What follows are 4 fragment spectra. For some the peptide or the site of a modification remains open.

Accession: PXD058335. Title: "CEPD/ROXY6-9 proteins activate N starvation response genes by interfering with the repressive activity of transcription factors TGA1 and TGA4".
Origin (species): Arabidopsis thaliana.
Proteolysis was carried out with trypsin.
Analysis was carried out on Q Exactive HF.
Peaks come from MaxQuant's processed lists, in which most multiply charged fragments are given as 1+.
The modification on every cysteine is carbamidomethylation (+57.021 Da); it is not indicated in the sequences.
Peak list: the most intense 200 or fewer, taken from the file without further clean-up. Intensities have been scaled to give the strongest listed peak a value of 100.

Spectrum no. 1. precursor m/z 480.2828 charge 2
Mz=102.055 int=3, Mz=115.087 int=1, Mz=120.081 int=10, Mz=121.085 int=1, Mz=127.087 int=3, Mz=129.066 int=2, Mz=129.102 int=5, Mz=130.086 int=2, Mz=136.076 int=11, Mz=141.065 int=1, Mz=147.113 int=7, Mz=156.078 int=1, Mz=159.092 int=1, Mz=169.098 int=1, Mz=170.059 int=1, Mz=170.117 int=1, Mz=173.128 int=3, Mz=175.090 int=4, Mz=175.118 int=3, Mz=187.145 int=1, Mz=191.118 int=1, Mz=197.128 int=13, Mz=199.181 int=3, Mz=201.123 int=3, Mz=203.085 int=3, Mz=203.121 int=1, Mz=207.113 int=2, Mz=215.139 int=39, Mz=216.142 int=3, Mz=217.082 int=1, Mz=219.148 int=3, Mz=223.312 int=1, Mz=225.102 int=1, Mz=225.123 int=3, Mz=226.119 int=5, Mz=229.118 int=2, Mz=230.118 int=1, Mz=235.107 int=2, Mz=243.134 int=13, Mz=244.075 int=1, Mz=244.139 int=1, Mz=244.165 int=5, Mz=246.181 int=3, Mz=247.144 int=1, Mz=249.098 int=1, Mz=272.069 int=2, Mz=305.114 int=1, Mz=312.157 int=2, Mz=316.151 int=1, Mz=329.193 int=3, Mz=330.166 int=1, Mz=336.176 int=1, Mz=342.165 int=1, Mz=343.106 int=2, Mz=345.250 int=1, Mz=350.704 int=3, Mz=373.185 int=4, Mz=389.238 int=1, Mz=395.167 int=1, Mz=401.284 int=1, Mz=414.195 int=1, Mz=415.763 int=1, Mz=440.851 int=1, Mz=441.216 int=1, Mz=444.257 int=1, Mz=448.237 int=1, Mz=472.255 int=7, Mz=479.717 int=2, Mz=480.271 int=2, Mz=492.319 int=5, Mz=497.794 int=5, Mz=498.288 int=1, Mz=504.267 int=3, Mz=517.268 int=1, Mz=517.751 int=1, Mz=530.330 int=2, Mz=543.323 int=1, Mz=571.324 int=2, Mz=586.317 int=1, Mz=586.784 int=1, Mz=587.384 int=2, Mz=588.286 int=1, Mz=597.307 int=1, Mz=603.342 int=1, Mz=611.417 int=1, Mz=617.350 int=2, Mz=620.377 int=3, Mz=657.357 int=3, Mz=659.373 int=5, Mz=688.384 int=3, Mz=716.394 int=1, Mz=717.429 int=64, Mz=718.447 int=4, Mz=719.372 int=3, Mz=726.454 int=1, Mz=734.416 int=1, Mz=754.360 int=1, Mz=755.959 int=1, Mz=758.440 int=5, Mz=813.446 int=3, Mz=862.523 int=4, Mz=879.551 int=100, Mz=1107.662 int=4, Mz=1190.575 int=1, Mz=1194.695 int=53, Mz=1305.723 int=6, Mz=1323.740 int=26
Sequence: ELPQFVVK, leaning, 80%
Peaks accounted for: a1 102.055 | immonium F 120.081 | immonium F iso1 121.085 | y1-H2O 129.102 | y1-NH3 130.086 | y1 147.113 | a2 215.139 | a2 iso1 216.142 | b2-H2O 225.123 | b2 243.134 | b2 iso1 244.139 | y2 246.181 | y3 345.250 | y6-NH3++ 350.704 | int. PQF 373.185 | y7++ 415.763 | int. PQFV 472.255 | y4 492.319 | int. PQFVV 571.324 | b5-H2O 597.307 | y5 620.377 | y6 717.429 | b7 813.446

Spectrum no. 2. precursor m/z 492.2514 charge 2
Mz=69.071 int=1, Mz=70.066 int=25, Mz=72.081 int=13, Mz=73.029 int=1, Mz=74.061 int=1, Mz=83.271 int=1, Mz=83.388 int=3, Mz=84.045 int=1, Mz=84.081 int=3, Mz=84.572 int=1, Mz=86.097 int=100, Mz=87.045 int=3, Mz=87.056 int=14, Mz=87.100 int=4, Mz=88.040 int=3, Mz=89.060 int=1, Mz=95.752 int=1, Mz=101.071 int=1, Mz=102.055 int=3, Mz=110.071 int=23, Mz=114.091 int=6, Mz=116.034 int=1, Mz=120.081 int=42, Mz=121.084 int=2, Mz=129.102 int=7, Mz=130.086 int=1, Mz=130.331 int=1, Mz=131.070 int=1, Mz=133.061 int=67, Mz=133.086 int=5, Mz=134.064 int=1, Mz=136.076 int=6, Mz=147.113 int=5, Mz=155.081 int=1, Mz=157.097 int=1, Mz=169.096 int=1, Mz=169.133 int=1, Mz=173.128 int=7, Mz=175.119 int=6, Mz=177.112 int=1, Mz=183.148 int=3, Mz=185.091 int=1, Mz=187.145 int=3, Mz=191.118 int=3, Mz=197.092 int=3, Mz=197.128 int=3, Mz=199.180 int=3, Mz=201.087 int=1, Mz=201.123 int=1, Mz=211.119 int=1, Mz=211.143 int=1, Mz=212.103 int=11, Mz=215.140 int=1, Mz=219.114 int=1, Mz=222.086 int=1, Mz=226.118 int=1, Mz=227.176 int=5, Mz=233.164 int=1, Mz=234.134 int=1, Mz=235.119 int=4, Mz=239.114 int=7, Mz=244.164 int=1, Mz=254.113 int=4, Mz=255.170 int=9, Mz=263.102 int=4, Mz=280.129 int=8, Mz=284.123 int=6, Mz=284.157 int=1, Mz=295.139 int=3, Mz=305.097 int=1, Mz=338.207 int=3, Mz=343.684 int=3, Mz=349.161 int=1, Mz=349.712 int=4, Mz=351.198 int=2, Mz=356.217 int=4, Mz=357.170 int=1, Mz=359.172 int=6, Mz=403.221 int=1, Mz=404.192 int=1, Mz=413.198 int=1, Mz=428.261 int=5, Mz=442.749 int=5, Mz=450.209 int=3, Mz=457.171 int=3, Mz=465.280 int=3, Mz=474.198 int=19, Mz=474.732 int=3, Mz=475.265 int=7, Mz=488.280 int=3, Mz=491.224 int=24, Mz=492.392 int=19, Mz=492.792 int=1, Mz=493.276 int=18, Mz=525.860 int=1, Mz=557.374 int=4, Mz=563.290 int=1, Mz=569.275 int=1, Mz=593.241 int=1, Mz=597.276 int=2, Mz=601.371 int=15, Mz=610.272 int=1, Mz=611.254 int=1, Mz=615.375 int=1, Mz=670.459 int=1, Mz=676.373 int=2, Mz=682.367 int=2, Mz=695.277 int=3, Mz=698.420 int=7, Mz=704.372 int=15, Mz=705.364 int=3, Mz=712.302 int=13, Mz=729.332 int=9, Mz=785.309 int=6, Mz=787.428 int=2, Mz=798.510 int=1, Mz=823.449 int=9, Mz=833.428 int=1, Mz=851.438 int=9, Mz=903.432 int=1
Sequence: no peptide assigned

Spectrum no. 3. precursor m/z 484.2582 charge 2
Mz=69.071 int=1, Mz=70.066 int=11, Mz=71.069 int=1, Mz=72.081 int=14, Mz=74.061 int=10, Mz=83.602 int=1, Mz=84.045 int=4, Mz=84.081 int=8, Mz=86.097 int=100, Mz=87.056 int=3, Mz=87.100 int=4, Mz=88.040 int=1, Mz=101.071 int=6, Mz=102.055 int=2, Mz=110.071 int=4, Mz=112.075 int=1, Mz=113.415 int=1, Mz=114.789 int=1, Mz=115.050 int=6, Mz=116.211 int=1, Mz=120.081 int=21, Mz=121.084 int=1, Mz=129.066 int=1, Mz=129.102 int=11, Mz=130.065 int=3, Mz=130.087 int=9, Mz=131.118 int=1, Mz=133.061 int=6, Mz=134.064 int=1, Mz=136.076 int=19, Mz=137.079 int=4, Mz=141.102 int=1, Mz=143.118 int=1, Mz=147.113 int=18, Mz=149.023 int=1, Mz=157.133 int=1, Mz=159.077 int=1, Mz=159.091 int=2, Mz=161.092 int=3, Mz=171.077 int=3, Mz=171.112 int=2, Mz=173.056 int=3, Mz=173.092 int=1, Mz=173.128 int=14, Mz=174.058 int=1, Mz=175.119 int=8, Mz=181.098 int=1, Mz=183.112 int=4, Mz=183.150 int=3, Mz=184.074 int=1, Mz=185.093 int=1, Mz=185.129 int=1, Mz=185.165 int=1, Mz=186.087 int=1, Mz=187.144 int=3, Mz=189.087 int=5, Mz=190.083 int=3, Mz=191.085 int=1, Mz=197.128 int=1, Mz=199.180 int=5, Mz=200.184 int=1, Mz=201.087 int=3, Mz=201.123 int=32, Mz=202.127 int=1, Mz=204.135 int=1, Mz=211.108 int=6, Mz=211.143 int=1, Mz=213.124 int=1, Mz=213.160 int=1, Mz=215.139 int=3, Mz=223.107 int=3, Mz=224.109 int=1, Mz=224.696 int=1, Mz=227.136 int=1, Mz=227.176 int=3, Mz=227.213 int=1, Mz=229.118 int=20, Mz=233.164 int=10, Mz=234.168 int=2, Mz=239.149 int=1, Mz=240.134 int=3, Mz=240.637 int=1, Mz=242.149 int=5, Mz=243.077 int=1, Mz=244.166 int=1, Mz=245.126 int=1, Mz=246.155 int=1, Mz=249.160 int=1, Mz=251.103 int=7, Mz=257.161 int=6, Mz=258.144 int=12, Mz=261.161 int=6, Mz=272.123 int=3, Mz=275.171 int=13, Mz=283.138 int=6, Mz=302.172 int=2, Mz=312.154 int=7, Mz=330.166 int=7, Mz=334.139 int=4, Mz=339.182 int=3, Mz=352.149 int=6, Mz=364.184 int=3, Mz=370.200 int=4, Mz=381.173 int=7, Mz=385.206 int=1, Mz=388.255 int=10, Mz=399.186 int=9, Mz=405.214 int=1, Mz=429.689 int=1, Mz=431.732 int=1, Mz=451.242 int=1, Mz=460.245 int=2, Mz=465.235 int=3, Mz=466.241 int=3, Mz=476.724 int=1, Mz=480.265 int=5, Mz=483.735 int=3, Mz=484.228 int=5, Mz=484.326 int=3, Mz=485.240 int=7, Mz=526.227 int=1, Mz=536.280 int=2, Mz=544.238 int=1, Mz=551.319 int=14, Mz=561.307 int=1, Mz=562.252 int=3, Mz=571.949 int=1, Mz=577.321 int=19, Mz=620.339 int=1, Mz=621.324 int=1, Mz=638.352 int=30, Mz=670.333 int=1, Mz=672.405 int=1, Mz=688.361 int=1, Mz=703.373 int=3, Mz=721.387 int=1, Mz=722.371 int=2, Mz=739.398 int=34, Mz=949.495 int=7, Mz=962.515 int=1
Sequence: no peptide assigned

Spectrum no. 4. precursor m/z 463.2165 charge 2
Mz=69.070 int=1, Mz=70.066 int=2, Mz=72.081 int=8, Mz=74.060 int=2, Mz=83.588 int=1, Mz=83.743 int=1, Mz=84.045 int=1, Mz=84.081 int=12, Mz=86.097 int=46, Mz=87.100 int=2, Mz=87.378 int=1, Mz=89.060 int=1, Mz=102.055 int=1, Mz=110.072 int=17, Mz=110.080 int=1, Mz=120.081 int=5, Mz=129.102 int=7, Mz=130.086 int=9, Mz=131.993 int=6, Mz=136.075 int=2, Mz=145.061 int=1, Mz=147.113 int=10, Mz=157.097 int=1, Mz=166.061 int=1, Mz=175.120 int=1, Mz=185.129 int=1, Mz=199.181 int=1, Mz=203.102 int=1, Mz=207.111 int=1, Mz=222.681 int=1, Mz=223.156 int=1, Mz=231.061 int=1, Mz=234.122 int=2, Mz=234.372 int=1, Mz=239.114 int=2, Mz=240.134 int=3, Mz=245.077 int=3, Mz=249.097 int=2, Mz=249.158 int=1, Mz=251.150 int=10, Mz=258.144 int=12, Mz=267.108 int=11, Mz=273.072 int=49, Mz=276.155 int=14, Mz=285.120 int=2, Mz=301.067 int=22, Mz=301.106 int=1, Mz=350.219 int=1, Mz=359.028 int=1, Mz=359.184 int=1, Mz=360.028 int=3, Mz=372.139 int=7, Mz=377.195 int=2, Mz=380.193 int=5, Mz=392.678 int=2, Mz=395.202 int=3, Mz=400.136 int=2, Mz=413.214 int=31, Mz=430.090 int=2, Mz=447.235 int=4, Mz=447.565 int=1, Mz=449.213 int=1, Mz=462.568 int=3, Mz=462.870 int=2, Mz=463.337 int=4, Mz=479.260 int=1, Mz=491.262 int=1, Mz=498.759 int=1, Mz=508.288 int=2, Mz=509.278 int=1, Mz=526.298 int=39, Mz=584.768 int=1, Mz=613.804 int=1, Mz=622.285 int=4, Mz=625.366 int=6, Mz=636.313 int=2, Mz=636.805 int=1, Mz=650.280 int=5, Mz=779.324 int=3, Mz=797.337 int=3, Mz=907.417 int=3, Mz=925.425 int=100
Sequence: unknown